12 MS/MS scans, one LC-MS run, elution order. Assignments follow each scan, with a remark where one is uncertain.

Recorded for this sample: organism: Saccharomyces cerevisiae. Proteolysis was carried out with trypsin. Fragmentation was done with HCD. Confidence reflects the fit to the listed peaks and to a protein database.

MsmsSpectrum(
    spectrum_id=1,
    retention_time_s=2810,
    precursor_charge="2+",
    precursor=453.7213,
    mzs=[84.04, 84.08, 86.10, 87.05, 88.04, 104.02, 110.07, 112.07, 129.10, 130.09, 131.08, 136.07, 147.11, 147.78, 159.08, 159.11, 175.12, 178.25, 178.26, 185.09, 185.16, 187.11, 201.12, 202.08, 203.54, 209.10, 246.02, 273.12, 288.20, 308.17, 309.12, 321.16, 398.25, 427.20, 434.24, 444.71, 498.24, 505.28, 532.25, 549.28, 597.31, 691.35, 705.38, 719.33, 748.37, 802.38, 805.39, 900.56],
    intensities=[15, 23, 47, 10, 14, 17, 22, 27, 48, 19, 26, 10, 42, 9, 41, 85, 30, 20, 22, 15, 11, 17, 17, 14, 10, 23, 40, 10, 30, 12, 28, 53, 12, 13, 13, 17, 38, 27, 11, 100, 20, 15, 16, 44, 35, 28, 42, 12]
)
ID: TGGGEALC[+71.0371]K (confidence 0.90)
Observed mass: 905.428 Da
Fragment annotation:
84.04: imm E-H2O
84.08: imm K-NH3
86.10: imm L/I
129.10: y1-H2O
130.09: y1-NH3
131.08: a2
147.11: y1
159.08: b2
273.12: b4
321.16: y2
434.24: y3
444.71: precursor-H2O²⁺
505.28: y4
691.35: y6
748.37: y7
805.39: y8

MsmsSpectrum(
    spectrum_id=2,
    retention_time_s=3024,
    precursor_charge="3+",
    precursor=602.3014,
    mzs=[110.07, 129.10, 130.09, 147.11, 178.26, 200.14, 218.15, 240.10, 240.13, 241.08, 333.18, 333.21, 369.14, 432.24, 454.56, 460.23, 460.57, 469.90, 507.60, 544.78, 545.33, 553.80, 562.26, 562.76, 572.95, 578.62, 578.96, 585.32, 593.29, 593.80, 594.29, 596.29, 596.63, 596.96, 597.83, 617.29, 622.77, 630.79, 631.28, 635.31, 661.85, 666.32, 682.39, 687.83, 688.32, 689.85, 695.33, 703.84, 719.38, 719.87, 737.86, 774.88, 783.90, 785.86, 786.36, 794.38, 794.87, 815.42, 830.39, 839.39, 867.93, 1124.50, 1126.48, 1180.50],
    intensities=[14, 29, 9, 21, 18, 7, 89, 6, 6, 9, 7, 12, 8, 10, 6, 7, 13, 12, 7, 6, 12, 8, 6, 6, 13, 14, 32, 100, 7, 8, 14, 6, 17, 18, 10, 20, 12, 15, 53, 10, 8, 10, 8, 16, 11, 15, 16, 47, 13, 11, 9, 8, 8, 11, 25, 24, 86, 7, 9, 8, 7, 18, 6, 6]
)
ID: QEQD[-18.0106]QIRNEHIVDAK (confidence 0.70) or QE[-18.0106]QDQIRNEHIVDAK (confidence 0.15)
The site of the modification is ambiguous.
Observed mass: 1803.882 Da
Fragment annotation (first sequence):
110.07: imm H
129.10: y1-H2O
130.09: y1-NH3
147.11: y1
200.14: y2-H2O
218.15: y2
240.10: b2-H2O
241.08: b2-NH3
333.18: y3
369.14: b3-NH3
432.24: y4
545.33: y5
562.26: b9²⁺
596.29: precursor-H2O³⁺
596.63: precursor-NH3³⁺
597.83: y10²⁺
630.79: b10²⁺
661.85: y11²⁺
682.39: y6
785.86: b13-NH3²⁺
794.38: b13²⁺

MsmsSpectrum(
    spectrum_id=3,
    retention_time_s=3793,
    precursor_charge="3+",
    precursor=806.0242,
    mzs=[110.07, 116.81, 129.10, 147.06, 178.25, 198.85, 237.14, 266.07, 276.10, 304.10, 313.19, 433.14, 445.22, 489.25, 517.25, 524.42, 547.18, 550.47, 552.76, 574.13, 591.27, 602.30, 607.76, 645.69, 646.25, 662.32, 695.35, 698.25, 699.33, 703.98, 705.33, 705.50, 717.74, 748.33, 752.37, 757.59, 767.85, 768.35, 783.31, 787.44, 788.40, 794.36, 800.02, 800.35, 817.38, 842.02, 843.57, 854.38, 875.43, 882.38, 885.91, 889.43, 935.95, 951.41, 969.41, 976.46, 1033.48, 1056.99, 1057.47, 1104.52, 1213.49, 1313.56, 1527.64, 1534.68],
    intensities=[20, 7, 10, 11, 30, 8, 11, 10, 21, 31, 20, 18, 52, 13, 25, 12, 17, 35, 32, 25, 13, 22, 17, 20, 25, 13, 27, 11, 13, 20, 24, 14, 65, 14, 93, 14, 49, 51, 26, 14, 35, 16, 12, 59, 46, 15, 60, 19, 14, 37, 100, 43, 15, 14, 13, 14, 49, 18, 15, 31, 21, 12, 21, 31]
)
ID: C[+71.0371]EENVHVSEDVAGSHGSFTNAR (confidence 0.90)
Observed mass: 2415.051 Da
Fragment annotation:
110.07: imm H
147.06: a1
237.14: VH internal
276.10: a2
304.10: b2
433.14: b3
445.22: y8²⁺
517.25: y10²⁺
547.18: b4
552.76: y11²⁺
602.30: y12²⁺
646.25: b5
695.35: y6
752.37: y7
767.85: y15²⁺
768.35: y15²⁺+i
783.31: b6
800.02: precursor-H2O³⁺
800.35: precursor-NH3³⁺
817.38: y16²⁺
882.38: b7
885.91: y17²⁺
889.43: y8
951.41: b8-H2O
969.41: b8
976.46: y9
1033.48: y10
1056.99: y20²⁺
1104.52: y11
1213.49: b10
1527.64: b14
1534.68: y15

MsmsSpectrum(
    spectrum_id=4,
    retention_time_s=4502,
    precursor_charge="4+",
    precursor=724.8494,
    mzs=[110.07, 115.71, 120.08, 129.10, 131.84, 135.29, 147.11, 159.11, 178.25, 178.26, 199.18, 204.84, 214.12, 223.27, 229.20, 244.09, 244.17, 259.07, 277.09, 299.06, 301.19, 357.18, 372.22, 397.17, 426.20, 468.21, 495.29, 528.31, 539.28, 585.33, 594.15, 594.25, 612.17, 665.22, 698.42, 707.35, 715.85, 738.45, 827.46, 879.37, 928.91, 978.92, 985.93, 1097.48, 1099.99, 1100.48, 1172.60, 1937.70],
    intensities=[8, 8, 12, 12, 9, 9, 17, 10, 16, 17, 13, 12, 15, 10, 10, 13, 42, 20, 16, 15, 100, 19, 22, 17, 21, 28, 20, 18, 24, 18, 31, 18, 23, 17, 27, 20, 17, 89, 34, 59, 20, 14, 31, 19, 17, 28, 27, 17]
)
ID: NHKEEMSQLTGQN[+0.9840]SGDVNVEINVAPGK (confidence 0.50) or N[+0.9840]HKEEMSQLTGQNSGDVNVEINVAPGK (confidence 0.25) or NHKEEMSQLTGQ[+0.9840]NSGDVNVEINVAPGK (confidence 0.05)
The site of the modification is ambiguous.
Observed mass: 2895.368 Da
Fragment annotation (first sequence):
110.07: imm H
129.10: y1-H2O
147.11: y1
301.19: y3
357.18: EIN internal
372.22: y4
585.33: y6
698.42: y7
827.46: y8
879.37: b16²⁺
928.91: b17²⁺
985.93: b18²⁺
1099.99: b20²⁺

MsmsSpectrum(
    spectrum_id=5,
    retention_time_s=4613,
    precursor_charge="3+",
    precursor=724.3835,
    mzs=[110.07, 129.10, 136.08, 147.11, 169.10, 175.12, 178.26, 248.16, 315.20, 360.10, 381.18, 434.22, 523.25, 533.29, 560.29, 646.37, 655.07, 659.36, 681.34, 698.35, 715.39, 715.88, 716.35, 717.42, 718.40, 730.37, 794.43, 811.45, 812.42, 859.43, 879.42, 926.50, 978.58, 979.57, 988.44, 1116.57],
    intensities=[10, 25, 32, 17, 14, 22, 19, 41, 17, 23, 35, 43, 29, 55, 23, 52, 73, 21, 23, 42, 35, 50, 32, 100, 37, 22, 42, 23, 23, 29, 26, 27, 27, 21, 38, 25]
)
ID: SKVNTPAIDENGNLAIVGETK as its M+1 isotope (confidence 0.85)
Theoretical neutral mass: 2169.1277 Da | Bond coverage: 8 of 20 | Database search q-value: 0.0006 | Observed mass: 2170.129 Da (M+1 peak)
Fragment annotation:
129.10: y1-H2O
147.11: y1
248.16: y2
315.20: b3
434.22: y4
533.29: y5
646.37: y6
717.42: y7
794.43: b8-NH3
812.42: y16-NH3²⁺
926.50: b9

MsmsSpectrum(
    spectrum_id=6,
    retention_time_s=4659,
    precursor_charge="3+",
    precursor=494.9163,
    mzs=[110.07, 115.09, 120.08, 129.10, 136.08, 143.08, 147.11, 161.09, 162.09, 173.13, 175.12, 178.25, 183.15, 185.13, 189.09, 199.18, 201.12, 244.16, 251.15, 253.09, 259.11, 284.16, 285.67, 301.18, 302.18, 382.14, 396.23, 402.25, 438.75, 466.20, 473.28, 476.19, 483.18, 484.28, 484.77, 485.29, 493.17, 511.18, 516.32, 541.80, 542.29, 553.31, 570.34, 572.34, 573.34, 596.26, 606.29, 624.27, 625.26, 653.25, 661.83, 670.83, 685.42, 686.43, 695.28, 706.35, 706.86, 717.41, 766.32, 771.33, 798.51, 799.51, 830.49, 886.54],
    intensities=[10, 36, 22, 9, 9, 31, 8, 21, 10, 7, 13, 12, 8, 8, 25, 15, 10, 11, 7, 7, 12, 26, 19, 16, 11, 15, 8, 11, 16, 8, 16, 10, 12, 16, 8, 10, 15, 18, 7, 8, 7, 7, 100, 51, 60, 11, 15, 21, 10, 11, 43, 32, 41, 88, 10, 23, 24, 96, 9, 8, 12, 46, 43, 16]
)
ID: AAEEDHIFPANLR (confidence 0.99)
Theoretical neutral mass: 1481.7263 Da | Precursor error: +0.5 ppm | Bond coverage: 10 of 12 | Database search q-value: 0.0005 | Observed mass: 1481.727 Da
Fragment annotation:
110.07: imm H
115.09: a2
120.08: imm F
143.08: b2
175.12: y1
251.15: HI internal
253.09: DH internal
285.67: y5²⁺
382.14: EDH internal
402.25: y3
473.28: y4
484.28: y8²⁺
541.80: y9²⁺
553.31: y5-NH3
570.34: y5
625.26: a6
653.25: b6
661.83: y11-H2O²⁺
670.83: y11²⁺
706.35: y12²⁺
717.41: y6
830.49: y7

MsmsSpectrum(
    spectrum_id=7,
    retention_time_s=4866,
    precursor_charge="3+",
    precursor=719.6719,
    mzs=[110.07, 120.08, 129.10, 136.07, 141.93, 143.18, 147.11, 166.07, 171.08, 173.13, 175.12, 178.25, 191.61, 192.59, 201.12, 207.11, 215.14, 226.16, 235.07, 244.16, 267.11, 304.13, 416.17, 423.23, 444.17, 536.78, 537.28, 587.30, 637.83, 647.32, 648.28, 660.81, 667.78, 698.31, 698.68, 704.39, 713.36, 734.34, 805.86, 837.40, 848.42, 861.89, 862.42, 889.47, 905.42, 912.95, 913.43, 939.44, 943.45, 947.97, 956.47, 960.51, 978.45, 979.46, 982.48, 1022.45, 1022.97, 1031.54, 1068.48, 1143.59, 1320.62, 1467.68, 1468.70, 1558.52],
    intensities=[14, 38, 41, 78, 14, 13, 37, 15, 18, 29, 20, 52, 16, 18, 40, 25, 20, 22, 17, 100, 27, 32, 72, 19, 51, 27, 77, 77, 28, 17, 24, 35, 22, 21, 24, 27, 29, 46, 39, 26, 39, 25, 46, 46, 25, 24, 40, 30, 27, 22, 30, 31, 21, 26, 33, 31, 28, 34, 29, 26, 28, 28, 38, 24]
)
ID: ISM[+15.9949]NNIFSSDETENKWPK as its M+1 isotope (confidence 0.80)
Observed mass: 2155.994 Da (M+1 peak)
Fragment annotation:
120.08: imm F
129.10: y1-H2O
147.11: y1
173.13: a2
201.12: b2
207.11: y3-NH3²⁺
226.16: y2-H2O
244.16: y2
660.81: y11²⁺
734.34: y12²⁺
905.42: b8-H2O
978.45: y16²⁺
1320.62: y11
1467.68: y12

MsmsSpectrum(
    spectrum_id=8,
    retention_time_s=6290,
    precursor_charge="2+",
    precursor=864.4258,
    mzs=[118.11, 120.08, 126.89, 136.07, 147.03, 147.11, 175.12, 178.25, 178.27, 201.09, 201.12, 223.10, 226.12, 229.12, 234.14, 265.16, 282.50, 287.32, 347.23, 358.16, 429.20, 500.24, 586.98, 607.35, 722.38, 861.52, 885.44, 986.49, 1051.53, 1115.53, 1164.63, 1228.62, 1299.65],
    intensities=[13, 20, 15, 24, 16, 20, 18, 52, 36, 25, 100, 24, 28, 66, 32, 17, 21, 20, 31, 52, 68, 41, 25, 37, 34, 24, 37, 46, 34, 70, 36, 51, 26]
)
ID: DIEAALETYN[+0.9840]LM[+15.9949]SLK (confidence 0.98)
Theoretical neutral mass: 1726.8335 Da | Precursor error: +2.0 ppm | Bond coverage: 11 of 14 | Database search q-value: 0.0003 | Observed mass: 1726.837 Da
Fragment annotation:
136.07: imm Y
147.11: y1
201.09: EA internal
201.12: a2
229.12: b2
347.23: y3
358.16: b3
429.20: b4
500.24: b5
607.35: y5
722.38: y6
885.44: y7
986.49: y8
1051.53: y9-CH4SO
1115.53: y9
1228.62: y10
1299.65: y11

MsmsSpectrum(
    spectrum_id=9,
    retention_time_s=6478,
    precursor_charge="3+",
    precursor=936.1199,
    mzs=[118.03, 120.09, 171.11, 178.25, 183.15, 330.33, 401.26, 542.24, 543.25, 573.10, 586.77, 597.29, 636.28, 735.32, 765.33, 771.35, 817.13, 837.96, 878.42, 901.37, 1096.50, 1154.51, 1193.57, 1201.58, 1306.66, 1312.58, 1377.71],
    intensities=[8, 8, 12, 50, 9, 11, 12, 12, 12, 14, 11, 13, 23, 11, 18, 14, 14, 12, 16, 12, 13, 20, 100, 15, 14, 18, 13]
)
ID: SAPDETAVC[+71.0371]NLASVALPAFIETSEDGK (confidence 0.90)
Observed mass: 2805.338 Da
Fragment annotation:
597.29: y11²⁺
636.28: y6
765.33: y7
771.35: b8
878.42: y8
1096.50: y10
1154.51: b11-H2O
1193.57: y11
1306.66: y12
1312.58: b13-H2O
1377.71: y13

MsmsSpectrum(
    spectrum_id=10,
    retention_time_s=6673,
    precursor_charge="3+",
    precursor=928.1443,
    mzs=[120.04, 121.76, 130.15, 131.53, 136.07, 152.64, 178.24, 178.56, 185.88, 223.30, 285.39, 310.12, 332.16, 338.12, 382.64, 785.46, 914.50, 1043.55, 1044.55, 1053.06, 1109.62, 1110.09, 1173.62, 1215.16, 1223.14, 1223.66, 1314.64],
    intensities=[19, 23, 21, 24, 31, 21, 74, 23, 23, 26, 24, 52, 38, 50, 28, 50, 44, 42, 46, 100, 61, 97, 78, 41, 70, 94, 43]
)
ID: no reliable match
Observed mass: 2781.411 Da

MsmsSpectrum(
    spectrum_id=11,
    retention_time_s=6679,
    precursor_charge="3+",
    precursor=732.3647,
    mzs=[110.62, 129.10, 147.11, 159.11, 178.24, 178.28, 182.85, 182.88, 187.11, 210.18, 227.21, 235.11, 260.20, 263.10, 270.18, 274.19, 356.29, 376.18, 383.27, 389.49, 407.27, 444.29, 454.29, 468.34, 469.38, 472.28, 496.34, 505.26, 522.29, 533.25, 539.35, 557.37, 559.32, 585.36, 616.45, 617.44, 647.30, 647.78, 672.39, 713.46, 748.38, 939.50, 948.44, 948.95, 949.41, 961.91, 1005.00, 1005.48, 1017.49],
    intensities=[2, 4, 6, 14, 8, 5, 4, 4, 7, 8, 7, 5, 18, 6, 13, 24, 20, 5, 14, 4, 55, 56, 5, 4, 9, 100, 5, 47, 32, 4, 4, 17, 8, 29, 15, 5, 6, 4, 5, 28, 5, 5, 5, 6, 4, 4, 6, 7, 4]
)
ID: SVIDGLDVLDLDETILGDVR and a calcium ion in place of two protons (+37.947 Da), position not fixed by the fragments (confidence 0.40)
Observed mass: 2194.072 Da
Fragment annotation:
159.11: a2
187.11: b2
274.19: y2
559.32: y5
672.39: y6
748.38: y13²⁺
948.44: y17²⁺
1005.00: y18²⁺

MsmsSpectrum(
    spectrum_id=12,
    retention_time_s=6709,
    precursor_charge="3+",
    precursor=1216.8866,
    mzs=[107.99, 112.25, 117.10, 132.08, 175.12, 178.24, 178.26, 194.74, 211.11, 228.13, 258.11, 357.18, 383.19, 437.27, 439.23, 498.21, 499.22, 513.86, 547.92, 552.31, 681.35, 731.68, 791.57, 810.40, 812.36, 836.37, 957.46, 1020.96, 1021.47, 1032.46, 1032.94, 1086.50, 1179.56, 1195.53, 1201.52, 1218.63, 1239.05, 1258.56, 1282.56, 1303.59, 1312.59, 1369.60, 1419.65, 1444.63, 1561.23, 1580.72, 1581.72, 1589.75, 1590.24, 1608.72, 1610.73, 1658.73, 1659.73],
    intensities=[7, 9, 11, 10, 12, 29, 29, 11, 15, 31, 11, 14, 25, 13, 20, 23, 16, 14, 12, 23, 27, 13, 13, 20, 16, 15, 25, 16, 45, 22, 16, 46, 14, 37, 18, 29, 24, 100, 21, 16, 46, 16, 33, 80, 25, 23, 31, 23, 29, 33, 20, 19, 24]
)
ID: VQEDGPWTLFSPSAAPGLDDVWGDEFEELYTR, carrying a sodium ion in place of a proton (+21.982 Da) at an undetermined site (confidence 0.90)
Observed mass: 3647.638 Da
Fragment annotation:
175.12: y1
211.11: b2-NH3
228.13: b2
258.11: QE internal
357.18: b3
383.19: PGLD internal
439.23: y3
552.31: y4
681.35: y5
810.40: y6
957.46: y7
1020.96: y17²⁺
1086.50: y8
1195.53: b10
1201.52: y9
1258.56: y10
1282.56: b11
1444.63: y11
1580.72: a15
1581.72: a15+i
1608.72: b15
1658.73: y13
1659.73: y13+i